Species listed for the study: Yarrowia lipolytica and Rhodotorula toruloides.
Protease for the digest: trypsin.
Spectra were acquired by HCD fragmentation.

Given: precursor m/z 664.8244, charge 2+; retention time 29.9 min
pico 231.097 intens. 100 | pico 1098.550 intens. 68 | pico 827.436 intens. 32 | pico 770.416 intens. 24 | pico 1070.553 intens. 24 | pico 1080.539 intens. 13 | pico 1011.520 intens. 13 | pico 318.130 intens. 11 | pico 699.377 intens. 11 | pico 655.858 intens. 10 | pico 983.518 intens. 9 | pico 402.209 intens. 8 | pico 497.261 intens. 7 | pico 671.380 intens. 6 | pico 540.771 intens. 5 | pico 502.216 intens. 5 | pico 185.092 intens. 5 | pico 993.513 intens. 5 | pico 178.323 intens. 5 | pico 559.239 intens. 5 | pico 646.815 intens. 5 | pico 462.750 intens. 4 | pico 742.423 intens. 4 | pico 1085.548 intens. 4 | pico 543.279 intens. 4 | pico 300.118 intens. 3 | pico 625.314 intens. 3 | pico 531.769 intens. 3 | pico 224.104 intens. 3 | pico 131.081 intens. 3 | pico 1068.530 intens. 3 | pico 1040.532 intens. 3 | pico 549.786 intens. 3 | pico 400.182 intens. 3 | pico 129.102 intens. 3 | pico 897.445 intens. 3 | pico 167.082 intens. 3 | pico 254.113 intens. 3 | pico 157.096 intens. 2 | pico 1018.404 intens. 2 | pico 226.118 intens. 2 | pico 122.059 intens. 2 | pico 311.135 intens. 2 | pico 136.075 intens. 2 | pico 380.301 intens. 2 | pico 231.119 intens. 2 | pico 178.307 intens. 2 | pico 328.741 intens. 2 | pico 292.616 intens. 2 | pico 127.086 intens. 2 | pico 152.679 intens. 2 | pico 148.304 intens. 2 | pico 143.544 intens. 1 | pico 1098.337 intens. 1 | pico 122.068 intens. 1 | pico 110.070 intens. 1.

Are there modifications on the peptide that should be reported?
Modifications to report: none.

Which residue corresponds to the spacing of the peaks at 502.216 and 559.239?
Gap: 57.023 | Match: glycine (G) | Residue mass: 57.021

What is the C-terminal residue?
D = aspartate.

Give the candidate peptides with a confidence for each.
SASRPSLAGPSSPD
Certainty: 99%

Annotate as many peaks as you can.
y2 at 231.097, y3 at 318.130, y5 at 502.216, y6 at 559.239, b4 at 402.209, b7 at 699.377, b8 at 770.416, b9 at 827.436, b10 2+ at 462.750, b11 at 1011.520, b12 at 1098.550, b12 2+ at 549.786, y3-H2O at 300.118, b11-H2O at 993.513, b11-H2O 2+ at 497.261, b12-H2O at 1080.539, b12-H2O 2+ at 540.771, a2 at 131.081, a7 at 671.380, a8 at 742.423, a12 at 1070.553, PS-CO internal at 157.096, PS-H2O internal at 167.082, PS internal at 185.092, AGP internal at 226.118